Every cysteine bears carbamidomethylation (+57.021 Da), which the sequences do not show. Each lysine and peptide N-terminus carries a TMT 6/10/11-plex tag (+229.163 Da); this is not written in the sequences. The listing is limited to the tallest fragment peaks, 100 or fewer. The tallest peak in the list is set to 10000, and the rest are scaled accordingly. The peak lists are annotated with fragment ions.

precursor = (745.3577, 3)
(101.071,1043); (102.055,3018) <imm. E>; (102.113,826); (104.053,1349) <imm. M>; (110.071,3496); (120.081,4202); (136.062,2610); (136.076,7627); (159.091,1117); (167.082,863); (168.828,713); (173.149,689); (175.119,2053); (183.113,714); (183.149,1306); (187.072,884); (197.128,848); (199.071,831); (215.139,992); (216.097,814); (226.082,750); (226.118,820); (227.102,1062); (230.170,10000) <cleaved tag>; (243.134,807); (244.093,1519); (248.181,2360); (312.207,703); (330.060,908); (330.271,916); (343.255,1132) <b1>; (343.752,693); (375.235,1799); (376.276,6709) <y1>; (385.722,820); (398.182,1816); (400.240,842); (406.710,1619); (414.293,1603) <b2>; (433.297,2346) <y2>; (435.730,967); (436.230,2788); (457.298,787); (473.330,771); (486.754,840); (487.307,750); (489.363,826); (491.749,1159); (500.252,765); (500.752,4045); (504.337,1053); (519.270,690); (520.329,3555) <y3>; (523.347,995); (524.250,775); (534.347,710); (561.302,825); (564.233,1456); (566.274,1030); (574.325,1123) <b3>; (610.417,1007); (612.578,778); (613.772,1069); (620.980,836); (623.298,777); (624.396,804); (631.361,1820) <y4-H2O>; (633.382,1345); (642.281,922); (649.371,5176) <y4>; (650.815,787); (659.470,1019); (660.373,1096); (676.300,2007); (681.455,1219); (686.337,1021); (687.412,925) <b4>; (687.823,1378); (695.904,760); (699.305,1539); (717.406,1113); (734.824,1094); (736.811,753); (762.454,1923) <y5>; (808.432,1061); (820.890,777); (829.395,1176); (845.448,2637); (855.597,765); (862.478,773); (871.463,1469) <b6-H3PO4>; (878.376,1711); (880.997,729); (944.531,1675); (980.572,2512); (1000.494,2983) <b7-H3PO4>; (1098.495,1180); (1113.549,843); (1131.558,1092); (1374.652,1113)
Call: LACLS(+79.97)DEMNEIESGK
ID confidence: 0.99
Alternative assignments: -
Mods: phosphorylation on S5 | Elemental formula: C84[13C]8H155N20[15N]2O35PS2 | Theoretical neutral mass: 2233.0413 Da | Cleavages seen: 9 of 14 | Protein match: DIS3 homolog, exosome endoribonuclease and 3'-5' exoribonuclease (Dis3, F7EPZ4) | Location: 279-293 | Organism: Rattus norvegicus | Observed mass: 2233.051 Da | Order not fixed by the main ion series: S5-E10

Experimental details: The sample was prepared from Rattus norvegicus. Conditions of this sample: strain: INS-1E; material: cell lysate; medium: Krebs-Ringer bicarbonate HEPES buffer; extract: TiO2 phosphopeptide-enriched; multiplexed conditions: high glucose 16.7 mM and low glucose 2.5 mM at 5, 30 and 60 min. Proteolysis was carried out with trypsin. Which instrument? LTQ Orbitrap Elite.